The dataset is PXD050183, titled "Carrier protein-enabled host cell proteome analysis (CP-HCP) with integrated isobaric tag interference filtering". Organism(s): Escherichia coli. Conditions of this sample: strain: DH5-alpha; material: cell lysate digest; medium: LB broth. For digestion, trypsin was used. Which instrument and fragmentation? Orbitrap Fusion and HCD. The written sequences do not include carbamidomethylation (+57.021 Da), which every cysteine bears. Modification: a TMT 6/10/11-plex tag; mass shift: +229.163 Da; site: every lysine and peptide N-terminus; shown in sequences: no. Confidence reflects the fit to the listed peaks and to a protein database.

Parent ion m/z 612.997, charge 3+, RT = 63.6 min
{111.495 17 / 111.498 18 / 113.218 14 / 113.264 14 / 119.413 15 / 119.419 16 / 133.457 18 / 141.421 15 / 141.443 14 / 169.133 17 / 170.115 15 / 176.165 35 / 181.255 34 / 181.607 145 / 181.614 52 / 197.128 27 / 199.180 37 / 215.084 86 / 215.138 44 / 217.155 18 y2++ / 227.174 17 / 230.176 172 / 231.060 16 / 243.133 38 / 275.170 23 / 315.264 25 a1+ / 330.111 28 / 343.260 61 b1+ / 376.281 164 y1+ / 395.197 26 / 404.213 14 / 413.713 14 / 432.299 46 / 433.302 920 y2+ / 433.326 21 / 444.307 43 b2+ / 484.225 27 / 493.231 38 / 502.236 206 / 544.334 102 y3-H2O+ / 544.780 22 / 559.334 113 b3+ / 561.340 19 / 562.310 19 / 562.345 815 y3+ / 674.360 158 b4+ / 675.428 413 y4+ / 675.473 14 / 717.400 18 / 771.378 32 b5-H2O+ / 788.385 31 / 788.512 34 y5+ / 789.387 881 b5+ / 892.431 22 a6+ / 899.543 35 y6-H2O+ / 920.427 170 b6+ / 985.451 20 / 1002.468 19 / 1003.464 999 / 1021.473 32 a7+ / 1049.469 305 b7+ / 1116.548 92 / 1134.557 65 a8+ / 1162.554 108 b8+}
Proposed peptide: LTDDDMT(fo)IIEGK (probable)
Mods: formylation on T7
Theoretical neutral mass: 1835.9592 Da
Backbone bonds with an ion: 11 of 11
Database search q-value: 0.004
Source protein: UPF0337 protein YjbJ (yjbJ, P68207)